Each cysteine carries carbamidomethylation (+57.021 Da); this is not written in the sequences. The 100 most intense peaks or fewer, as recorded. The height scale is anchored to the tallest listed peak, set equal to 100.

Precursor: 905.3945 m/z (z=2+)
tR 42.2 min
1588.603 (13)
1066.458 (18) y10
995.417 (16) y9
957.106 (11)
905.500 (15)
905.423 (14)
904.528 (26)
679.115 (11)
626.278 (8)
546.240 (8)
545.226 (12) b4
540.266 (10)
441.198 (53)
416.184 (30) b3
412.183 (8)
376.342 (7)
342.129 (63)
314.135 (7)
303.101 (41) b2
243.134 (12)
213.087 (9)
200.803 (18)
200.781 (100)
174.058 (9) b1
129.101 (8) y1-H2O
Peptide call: (+42.01)-MELEQAATQSNSDSEK
Estimated confidence: high
Mods: acetylation on the N-terminus; Chemical formula: C71H116N20O33S; Bonds covered: 6 of 15; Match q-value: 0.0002; Source protein: DNA topoisomerase I (412750, A0A7M7R949); Location: 1-16; Protein's organism: Apis mellifera; Measured neutral mass: 1808.774 Da; Order not shown by the fragments: Q5-A6, T8-K16

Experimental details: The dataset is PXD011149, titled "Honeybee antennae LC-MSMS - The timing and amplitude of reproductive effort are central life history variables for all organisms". The sample was obtained from Apis mellifera. Nurse bee antennae homogenized in liquid nitrogen, urea/thiourea/CHAPS lysis, trypsin digestion, high pH reversed-phase fractionation into 7 fractions; nano-LC-MS/MS on Q Exactive HF with EASY-nLC 1200; label-free quantification in PEAKS. Proteins were cut into peptides with trypsin.